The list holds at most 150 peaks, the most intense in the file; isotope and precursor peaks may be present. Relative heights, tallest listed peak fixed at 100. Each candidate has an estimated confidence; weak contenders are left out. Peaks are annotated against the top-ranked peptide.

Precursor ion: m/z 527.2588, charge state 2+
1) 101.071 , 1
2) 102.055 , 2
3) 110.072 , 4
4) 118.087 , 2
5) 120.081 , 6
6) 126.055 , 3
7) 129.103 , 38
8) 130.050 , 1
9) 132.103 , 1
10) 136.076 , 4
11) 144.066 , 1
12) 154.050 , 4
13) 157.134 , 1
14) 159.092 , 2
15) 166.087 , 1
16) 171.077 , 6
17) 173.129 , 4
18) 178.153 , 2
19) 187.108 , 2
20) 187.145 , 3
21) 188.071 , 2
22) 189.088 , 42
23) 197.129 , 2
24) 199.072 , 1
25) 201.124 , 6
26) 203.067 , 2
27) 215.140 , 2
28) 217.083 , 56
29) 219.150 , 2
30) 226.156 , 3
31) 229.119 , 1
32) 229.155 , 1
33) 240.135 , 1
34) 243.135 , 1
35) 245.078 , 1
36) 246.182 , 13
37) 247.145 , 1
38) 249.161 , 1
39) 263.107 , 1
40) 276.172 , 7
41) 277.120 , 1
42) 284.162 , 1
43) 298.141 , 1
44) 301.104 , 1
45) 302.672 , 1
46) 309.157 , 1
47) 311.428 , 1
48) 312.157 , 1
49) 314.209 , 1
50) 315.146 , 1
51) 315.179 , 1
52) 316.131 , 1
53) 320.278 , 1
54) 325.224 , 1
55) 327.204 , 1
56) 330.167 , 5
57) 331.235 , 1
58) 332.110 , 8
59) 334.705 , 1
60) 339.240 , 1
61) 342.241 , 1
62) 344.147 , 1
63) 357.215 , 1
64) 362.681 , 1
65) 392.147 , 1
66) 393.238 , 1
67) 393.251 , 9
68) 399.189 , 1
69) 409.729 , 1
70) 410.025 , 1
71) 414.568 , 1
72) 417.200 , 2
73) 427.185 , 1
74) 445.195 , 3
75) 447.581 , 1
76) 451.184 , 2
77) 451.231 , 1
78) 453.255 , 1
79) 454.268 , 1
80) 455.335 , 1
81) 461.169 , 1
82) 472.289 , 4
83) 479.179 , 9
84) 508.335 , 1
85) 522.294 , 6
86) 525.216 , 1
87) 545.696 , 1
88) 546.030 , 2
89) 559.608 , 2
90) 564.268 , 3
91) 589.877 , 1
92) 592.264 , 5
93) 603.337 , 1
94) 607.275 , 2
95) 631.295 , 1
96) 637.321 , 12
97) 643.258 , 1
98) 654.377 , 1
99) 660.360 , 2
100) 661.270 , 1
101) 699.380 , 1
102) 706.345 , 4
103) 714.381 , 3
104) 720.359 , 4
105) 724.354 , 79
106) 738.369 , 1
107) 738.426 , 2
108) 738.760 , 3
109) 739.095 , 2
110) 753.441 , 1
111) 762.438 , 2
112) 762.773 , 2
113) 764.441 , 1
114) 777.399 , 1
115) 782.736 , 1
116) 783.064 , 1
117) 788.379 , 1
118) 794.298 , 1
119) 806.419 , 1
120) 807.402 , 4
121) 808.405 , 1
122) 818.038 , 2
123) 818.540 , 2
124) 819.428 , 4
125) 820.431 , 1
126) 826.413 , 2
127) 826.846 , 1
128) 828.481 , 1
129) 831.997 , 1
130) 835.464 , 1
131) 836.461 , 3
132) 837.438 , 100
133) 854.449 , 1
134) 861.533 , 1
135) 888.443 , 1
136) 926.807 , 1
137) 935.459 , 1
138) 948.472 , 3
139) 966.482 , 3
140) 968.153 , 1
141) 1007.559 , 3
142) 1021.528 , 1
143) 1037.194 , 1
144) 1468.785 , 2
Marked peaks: y1 +V (118.087), y2 +K (246.182), y3 +F (393.251), y4 +E (522.294), y5 +D (637.321), y6 +S (724.354), y6²⁺ (362.681), y7 +I (837.438), y8 +E (966.482), b2 +SE (217.083), b3 +I (330.167), b4 +S (417.200), b6 +DE (661.270), y2-NH3 (229.155), y6-H2O (706.345), y7-H2O (819.428), y8-H2O (948.472), b2-H2O (199.072), b3-H2O (312.157), b4-H2O (399.189), b6-H2O (643.258), a2 (189.088), internal IS-CO (173.129), internal IS (201.124), internal SD (203.067), internal EI-CO (215.140), internal EI (243.135), internal DE (245.078), internal FK (276.172), internal EF (277.120), internal SDE (332.110), internal DEF (392.147), internal EISD (445.195), internal SDEF (479.179), imm E (102.055), imm F (120.081), y7-H2O M+1 (820.431)
Match: SEISDEFKV
ID confidence: 99%
PTMs: none
Chemical formula: C46H72N10O18
Calculated mass: 1052.5026 Da
Mass error: +0.4 ppm
Bond coverage: 8 of 8
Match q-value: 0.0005
Stretches of unproven order: none

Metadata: Origin (species): Homo sapiens. The sample: strain: ECN90 beta-cell line; material: pancreatic beta cells; treatment: interferon-alpha; fraction: even HPLC fractions pool. Note that the peptides were measured with no protease digestion. Mass spectrometer: Q Exactive HF.